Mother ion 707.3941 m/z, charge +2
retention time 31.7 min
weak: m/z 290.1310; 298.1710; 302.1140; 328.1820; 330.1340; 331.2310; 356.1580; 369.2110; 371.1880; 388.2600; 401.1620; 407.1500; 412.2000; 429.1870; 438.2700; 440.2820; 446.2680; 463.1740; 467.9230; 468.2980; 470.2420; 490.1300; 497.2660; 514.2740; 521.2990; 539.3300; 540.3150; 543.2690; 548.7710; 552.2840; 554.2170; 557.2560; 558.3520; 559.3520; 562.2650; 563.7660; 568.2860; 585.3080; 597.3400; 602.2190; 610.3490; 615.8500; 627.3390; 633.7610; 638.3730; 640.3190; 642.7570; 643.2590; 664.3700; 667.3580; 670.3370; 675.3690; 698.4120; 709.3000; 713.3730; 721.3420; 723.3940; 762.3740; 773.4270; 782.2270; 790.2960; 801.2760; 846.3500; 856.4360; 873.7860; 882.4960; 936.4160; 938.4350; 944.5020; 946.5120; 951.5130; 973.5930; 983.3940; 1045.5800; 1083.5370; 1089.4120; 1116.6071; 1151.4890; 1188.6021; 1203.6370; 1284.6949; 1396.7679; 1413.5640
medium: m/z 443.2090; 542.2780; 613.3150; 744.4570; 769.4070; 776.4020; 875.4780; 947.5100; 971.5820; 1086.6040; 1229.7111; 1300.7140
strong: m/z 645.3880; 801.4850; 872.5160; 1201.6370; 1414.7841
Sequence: IVDDVAGVSLGGALK
Conf.: 0.99
Alternatives: n/a
Chemical formula: C62H108N16O21 | Matched intensity: 51% | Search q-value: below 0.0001 | Protein match: Glycerol-3-phosphate dehydrogenase [NAD(+)] (PDIGIT_LOCUS14851, A0A9W4UVE8) | Measured neutral mass: 1412.774 Da | Stretches of unproven order: L10-G12, A13-K15
Fragment matches: b3 328.18, y3 331.23, internal-DDVA 401.16, b4 443.21, b5 542.28, y6 558.35, b6 613.32, y7 645.39, b7 670.34, y8 744.46, b8 769.41, y9 801.49, b9 856.44, y10 872.52, b10-H2O 951.51, y11 971.58, y12 1086.60, y13 1201.64, y14 1300.71
Probably mixed in: SPIAVAVTLQQMR (2+, m/z 707.39): b4 369.21, y6 776.40, y8 946.51, y9 1045.58, y10 1116.61

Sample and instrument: The sample is from Periconia digitata. The sample: strain: Y3 (CNCM I-4278); material: mycelium. The proteins had been digested by trypsin. For these measurements the instrument was timsTOF Pro.